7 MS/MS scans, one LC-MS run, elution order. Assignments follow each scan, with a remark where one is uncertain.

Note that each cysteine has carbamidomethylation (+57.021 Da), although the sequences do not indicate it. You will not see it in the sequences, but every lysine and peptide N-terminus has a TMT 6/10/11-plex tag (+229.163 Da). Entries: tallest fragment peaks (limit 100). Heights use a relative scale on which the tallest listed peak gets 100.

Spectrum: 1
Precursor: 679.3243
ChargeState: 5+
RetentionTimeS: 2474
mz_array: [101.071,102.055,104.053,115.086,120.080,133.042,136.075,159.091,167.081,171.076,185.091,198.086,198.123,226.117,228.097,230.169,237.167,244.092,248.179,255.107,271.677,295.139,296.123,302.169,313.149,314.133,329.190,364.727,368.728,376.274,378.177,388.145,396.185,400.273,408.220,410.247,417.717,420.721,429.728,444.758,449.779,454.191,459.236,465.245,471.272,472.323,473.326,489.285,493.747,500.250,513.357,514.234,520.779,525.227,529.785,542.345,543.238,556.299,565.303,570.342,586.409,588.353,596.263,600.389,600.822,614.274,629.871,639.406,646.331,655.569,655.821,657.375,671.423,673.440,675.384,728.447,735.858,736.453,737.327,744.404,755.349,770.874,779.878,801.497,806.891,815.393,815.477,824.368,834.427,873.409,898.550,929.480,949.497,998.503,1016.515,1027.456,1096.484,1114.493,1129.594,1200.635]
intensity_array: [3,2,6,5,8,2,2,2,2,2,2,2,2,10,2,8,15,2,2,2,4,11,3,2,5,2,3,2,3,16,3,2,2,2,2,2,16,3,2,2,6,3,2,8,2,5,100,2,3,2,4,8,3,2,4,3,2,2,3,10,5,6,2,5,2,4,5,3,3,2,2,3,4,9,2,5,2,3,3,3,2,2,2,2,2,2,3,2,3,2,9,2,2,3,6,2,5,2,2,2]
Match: TASVS(ph)SNASPSEGTAAMGNFGCTPQSLPK, probability 0.60 / TASVSS(ph)NASPSEGTAAMGNFGCTPQSLPK, probability 0.25
Annotated peaks for the leading candidate: 101.071 is imm Q; 102.055 is imm E; 104.053 is imm M; 120.080 is imm F; 133.042 is imm C(cam); 167.081 is internal SP-H2O; 185.091 is internal SP; 198.123 is internal PQ-CO; 226.117 is internal PQ; 230.169 is whole tag; 237.167 is y2++; 295.139 is internal PQS-H2O; 296.123 is internal PSE-H2O; 313.149 is internal PQS; 314.133 is internal PSE; 376.274 is y1; 449.779 is y6++; 471.272 is b3-H2O; 473.326 is y2; 489.285 is b3; 543.238 is internal PSEGTA; 570.342 is b4-H2O; 586.409 is y3; 588.353 is b4; 657.375 is b5-H3PO4; 673.440 is y4; 744.404 is b6-H3PO4; 755.349 is b5; 801.497 is y5; 824.368 is b6-H2O; 898.550 is y6; 929.480 is b8-H3PO4; 1016.515 is b9-H3PO4; 1027.456 is b8; 1096.484 is b9-H2O; 1114.493 is b9

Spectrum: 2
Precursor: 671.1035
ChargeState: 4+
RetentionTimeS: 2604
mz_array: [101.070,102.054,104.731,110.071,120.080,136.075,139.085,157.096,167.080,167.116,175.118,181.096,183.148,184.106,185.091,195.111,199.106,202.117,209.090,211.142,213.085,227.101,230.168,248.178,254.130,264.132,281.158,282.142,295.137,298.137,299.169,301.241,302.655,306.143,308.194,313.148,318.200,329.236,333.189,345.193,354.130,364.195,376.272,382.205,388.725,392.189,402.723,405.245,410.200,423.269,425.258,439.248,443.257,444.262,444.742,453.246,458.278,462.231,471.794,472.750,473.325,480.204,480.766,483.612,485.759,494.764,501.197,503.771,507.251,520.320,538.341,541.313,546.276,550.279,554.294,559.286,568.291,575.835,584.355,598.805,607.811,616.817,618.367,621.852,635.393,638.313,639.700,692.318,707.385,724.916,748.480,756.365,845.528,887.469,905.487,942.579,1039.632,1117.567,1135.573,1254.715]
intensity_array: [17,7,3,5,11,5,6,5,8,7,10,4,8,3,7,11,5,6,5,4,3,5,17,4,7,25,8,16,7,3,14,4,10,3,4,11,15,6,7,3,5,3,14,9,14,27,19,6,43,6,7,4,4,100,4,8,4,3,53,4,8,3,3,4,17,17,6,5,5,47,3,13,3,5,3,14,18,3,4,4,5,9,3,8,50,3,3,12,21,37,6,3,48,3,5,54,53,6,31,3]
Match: VDPPS(ph)PTTEPPSQPPPLPLHIR, probability 0.98
Annotated peaks: 101.070 is imm Q; 102.054 is imm E; 110.071 is imm H; 157.096 is internal PS-CO; 167.080 is internal PS-H2O; 167.116 is internal PP-CO; 175.118 is y1; 181.096 is internal PT-H2O; 183.148 is internal PL-CO; 185.091 is internal PS; 195.111 is internal PP; 199.106 is internal PT; 209.090 is internal EP-H2O; 211.142 is internal PL; 213.085 is internal DP; 227.101 is internal EP; 230.168 is whole tag; 264.132 is internal PPS-H2O; 282.142 is internal PPS; 295.137 is internal PSQ-H2O; 301.241 is a1; 308.194 is internal PPL; 313.148 is internal PSQ; 318.200 is y5++; 329.236 is b1; 405.245 is internal PPPL; 410.200 is internal PPSQ; 423.269 is y7++; 425.258 is y3; 444.262 is b2; 471.794 is y8++; 483.612 is y13+++; 507.251 is internal PPSQP; 520.320 is y9++; 538.341 is y4; 541.313 is b3; 575.835 is y10-NH3++; 618.367 is y5-NH3; 635.393 is y5; 707.385 is b5-H3PO4; 724.916 is y13++; 748.480 is y6; 845.528 is y7; 905.487 is b7-H3PO4; 942.579 is y8; 1039.632 is y9; 1135.573 is b9-H3PO4; 1254.715 is y11

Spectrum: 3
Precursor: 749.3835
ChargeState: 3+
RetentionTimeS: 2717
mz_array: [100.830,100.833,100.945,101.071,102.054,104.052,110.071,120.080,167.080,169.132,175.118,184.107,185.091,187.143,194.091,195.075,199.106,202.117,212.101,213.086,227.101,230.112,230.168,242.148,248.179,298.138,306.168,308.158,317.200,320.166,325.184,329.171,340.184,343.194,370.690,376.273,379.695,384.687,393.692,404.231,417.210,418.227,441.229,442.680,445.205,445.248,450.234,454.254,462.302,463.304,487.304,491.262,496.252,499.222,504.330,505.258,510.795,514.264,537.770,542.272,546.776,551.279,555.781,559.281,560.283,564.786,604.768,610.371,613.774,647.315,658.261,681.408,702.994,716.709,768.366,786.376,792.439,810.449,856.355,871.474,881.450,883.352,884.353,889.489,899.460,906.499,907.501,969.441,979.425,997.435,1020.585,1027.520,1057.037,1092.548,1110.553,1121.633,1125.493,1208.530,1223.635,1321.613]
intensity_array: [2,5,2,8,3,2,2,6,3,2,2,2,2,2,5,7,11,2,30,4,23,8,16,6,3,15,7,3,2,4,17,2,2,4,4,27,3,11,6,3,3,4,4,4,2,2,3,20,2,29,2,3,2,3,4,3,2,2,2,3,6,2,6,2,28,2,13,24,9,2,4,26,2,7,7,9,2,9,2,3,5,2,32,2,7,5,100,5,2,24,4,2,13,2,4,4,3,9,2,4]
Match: SSSS(ph)PELQTLPEAFSK, probability 0.95
Annotated peaks: 101.071 is imm Q; 102.054 is imm E; 120.080 is imm F; 199.106 is internal PE-CO; 202.117 is internal QT-CO; 212.101 is internal QT-H2O; 227.101 is internal PE; 230.112 is internal QT; 230.168 is whole tag; 242.148 is internal LQ; 298.138 is internal PEA; 317.200 is b1; 325.184 is internal LQT-H2O; 340.184 is internal PEL; 343.194 is internal LQT; 376.273 is y1; 404.231 is b2; 441.229 is internal TLPE; 445.205 is internal PEAF; 445.248 is y6-H2O++; 454.254 is y6++; 463.304 is y2; 491.262 is b3; 510.795 is y7++; 560.283 is b4-H3PO4; 610.371 is y3; 658.261 is b4; 681.408 is y4; 786.376 is b6-H3PO4; 792.439 is y5-H2O; 810.449 is y5; 856.355 is a6; 884.353 is b6; 889.489 is y6-H2O; 899.460 is b7-H3PO4; 907.501 is y6; 969.441 is a7; 979.425 is b7-H2O; 997.435 is b7; 1020.585 is y7; 1027.520 is b8-H3PO4; 1121.633 is y8; 1125.493 is b8; 1208.530 is b9-H2O; 1321.613 is b10-H2O

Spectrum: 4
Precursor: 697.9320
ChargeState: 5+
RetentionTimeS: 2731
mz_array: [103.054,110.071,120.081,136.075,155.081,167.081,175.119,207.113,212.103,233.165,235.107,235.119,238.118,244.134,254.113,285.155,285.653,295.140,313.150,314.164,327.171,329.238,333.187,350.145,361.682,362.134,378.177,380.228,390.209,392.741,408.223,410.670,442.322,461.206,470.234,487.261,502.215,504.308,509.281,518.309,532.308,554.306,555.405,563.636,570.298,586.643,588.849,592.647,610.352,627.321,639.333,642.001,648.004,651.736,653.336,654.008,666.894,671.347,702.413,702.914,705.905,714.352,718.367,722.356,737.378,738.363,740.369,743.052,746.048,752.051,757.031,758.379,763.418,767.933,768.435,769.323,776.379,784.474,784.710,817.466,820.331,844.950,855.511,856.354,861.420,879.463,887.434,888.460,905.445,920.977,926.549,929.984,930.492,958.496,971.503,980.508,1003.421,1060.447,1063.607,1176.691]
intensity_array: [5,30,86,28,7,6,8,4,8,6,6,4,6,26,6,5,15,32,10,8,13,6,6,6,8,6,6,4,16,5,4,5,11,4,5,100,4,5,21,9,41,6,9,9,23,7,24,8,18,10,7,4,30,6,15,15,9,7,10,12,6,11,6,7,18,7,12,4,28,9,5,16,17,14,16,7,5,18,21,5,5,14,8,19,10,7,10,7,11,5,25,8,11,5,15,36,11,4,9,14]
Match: VILNDAAHLPHDYS(ph)TTPGGTLFSTT(ph)PGGTR, probability 0.45 / VILNDAAHLPHDYSTT(ph)PGGTLFSTT(ph)PGGTR, probability 0.30 / VILNDAAHLPHDYST(ph)TPGGTLFSTT(ph)PGGTR, probability 0.20
Annotated peaks for the leading candidate: 110.071 is imm H; 120.081 is imm F; 136.075 is imm Y; 155.081 is internal PG; 175.119 is y1; 207.113 is internal FS-CO; 212.103 is internal PGG; 235.107 is internal FS; 235.119 is internal PH; 244.134 is y5++; 285.653 is y6-H3PO4++; 313.150 is internal TPGG; 329.238 is b1; 333.187 is y3; 350.145 is internal PHD; 390.209 is y4; 442.322 is b2; 470.234 is y5-NH3; 487.261 is y5; 502.215 is y9++; 509.281 is b12+++; 532.308 is b8++; 555.405 is b3; 563.636 is b13+++; 570.298 is y6-H3PO4; 588.849 is b9++; 671.347 is y7-H3PO4; 705.905 is b11++; 757.031 is b19+++; 758.379 is y8-H3PO4; 763.418 is b12++; 769.323 is y7; 784.474 is b5; 844.950 is b13++; 855.511 is b6; 856.354 is y8; 879.463 is b14-H3PO4++; 905.445 is y9-H3PO4; 926.549 is b7; 929.984 is b15-H3PO4++; 930.492 is b15-H3PO4++ iso1; 980.508 is b16-H3PO4++; 1003.421 is y9; 1063.607 is b8; 1176.691 is b9

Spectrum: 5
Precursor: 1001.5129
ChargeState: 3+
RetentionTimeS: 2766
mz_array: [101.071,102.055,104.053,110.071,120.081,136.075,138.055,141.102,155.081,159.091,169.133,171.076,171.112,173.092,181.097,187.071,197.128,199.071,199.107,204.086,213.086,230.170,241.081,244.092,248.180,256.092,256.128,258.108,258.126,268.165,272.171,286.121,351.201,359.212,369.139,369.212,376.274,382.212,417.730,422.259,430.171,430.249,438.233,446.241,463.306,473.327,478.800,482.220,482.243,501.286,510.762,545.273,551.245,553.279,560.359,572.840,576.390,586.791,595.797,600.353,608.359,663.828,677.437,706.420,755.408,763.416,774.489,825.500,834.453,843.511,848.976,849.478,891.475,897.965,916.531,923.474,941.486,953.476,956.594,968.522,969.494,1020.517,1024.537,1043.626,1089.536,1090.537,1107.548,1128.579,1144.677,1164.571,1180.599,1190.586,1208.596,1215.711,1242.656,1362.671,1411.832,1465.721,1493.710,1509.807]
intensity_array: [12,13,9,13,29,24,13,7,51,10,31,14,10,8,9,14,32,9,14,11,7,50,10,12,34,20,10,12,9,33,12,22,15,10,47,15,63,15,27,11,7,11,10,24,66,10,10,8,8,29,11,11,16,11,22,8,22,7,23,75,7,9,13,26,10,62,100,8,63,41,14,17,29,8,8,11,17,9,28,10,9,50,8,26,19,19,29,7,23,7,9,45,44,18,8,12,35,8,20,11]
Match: EAAVYAGESTPGMPVATSIS(ph)PTLSK, probability 0.99
Annotated peaks: 102.055 is imm E; 104.053 is imm M; 136.075 is imm Y; 155.081 is internal PG; 169.133 is internal PV-CO; 171.112 is internal AV; 173.092 is internal AT; 181.097 is internal TP-H2O; 187.071 is internal GE; 197.128 is internal PV; 199.107 is internal TP; 230.170 is whole tag; 256.128 is internal TPG; 258.108 is internal AGE; 268.165 is internal PVA; 286.121 is internal PGM; 359.212 is b1; 369.212 is internal PVAT; 376.274 is y1; 422.259 is y6-H3PO4++; 430.249 is b2; 463.306 is y2; 478.800 is y7-H3PO4++; 482.243 is internal PGMPV; 501.286 is b3; 553.279 is internal PGMPVA; 572.840 is y9-H3PO4++; 576.390 is y3; 600.353 is b4; 608.359 is y10-H3PO4++; 677.437 is y4; 706.420 is y12-H3PO4++; 755.408 is y12++; 763.416 is b5; 774.489 is y5; 834.453 is b6; 843.511 is y6-H3PO4; 848.976 is y15-H3PO4++; 849.478 is y15-H3PO4++ iso1; 891.475 is b7; 897.965 is y15++; 923.474 is y6-H2O; 941.486 is y6; 956.594 is y7-H3PO4; 1020.517 is b8; 1043.626 is y8-H3PO4; 1089.536 is b9-H2O; 1090.537 is b9-H2O iso1; 1107.548 is b9; 1144.677 is y9-H3PO4; 1180.599 is a10; 1190.586 is b10-H2O; 1208.596 is b10; 1215.711 is y10-H3PO4; 1242.656 is y9; 1362.671 is b12; 1411.832 is y12-H3PO4; 1465.721 is a13; 1493.710 is b13; 1509.807 is y12

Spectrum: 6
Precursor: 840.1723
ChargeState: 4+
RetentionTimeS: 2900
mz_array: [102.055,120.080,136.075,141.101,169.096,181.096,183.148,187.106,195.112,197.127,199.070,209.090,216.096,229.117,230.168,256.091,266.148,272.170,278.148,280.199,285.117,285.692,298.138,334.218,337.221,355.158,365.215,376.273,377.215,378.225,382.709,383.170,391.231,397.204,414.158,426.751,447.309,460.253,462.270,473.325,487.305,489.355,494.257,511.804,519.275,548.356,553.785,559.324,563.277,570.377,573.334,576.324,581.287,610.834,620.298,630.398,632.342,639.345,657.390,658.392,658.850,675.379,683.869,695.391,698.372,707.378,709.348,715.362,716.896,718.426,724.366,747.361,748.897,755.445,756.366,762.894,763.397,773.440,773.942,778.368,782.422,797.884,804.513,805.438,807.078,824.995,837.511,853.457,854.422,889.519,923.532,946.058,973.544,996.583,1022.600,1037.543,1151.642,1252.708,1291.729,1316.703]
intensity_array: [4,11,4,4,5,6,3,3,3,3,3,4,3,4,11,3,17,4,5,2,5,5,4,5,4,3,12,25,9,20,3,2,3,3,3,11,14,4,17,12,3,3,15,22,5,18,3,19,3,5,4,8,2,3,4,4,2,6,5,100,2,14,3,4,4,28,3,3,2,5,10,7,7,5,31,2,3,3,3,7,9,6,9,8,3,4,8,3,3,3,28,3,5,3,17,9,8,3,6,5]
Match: LSEVPPAVESGASVIT(ph)PPIS(ph)PSASM(ox)TAK, probability 0.65 / LSEVPPAVES(ph)GASVITPPIS(ph)PSASM(ox)TAK, probability 0.25 / LSEVPPAVESGAS(ph)VITPPIS(ph)PSASM(ox)TAK, probability 0.05
Annotated peaks for the leading candidate: 102.055 is imm E; 141.101 is internal PA-CO; 169.096 is internal PA; 187.106 is internal SV; 195.112 is internal PP; 197.127 is internal VP; 216.096 is internal SGA; 229.117 is internal EV; 230.168 is whole tag; 266.148 is internal PPA; 365.215 is internal VPPA; 376.273 is y1; 382.709 is y5-H2O++; 397.204 is internal PAVE; 447.309 is y2; 494.257 is internal PPAVE; 519.275 is y8++; 548.356 is y3; 553.785 is y9-H3PO4++; 559.324 is b3; 581.287 is internal PPAVES; 630.398 is a4; 658.392 is b4; 658.850 is y11-H3PO4++; 695.391 is y4; 707.378 is y12-H3PO4++; 718.426 is y5-CH4SO; 724.366 is y12-CH4SO++; 747.361 is y12-H2O++; 755.445 is b5; 756.366 is y12++; 782.422 is y5; 797.884 is y13-H3PO4++; 853.457 is y6; 854.422 is y14-H3PO4++; 923.532 is b7; 973.544 is y8-CH4SO; 1022.600 is b8; 1037.543 is y8; 1151.642 is b9; 1316.703 is y11-H3PO4

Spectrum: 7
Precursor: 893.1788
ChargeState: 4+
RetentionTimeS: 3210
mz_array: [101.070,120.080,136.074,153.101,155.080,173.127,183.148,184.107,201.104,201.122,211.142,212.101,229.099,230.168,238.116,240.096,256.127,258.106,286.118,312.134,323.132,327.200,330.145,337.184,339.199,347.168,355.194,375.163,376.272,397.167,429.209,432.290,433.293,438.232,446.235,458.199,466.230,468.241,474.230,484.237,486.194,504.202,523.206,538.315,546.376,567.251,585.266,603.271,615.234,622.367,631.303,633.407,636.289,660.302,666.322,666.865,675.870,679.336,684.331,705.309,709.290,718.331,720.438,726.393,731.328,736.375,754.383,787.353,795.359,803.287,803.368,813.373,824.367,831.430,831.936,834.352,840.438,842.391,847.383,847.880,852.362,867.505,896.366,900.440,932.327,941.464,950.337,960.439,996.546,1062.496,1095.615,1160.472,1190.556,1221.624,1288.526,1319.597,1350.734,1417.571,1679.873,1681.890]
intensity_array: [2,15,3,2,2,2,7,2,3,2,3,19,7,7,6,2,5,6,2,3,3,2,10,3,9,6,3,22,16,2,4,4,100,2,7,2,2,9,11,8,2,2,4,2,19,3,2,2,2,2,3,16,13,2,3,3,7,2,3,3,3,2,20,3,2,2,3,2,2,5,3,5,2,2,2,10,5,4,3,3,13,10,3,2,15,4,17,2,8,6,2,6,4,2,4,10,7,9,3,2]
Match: S(ph)GS(ph)LSEPIQEPNYVPMTPGTVEFSSLGK, probability 0.99
Annotated peaks: 101.070 is imm Q; 120.080 is imm F; 136.074 is imm Y; 155.080 is internal PG; 173.127 is internal LS-CO; 183.148 is internal PI-CO; 184.107 is internal PN-CO; 201.104 is internal PM-CO; 201.122 is internal LS; 211.142 is internal PI; 212.101 is internal PN; 229.099 is internal PM; 230.168 is whole tag; 238.116 is internal TPG-H2O; 240.096 is internal QE-H2O; 256.127 is internal TPG; 258.106 is internal QE; 312.134 is internal PMT-H2O; 330.145 is internal PMT; 339.199 is internal PIQ; 355.194 is internal PGTV; 375.163 is internal PNY; 376.272 is y1; 397.167 is b1; 429.209 is internal VPMT; 433.293 is y2; 468.241 is internal EPIQ; 474.230 is internal PNYV; 484.237 is internal PGTVE; 504.202 is internal EPNY; 523.206 is b3-H3PO4; 546.376 is y3; 585.266 is internal PMTPGT; 631.303 is internal PGTVEF; 633.407 is y4; 636.289 is b4-H3PO4; 666.865 is y11-H2O++; 675.870 is y11++; 679.336 is internal PIQEPN; 720.438 is y5; 726.393 is y12++; 803.287 is b5-H2O; 831.430 is y14-H2O++; 831.936 is y14-H2O++ iso1; 840.438 is y14++; 852.362 is b6-H3PO4; 867.505 is y6; 932.327 is b6-H2O; 950.337 is b6; 996.546 is y7; 1062.496 is b8-H3PO4; 1095.615 is y8; 1160.472 is b8; 1190.556 is b9-H3PO4; 1288.526 is b9; 1319.597 is b10-H3PO4; 1350.734 is y11; 1417.571 is b10; 1679.873 is y14

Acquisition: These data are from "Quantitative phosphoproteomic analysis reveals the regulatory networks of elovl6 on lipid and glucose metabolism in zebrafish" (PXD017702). The sample comes from Danio rerio. Sample details: material: liver; extract: IMAC phosphopeptide enrichment; tmt mix: wild type and elovl6 knockout livers. Digestion: trypsin. Mass spectrometer: Q Exactive Plus. Fragmentation method: HCD.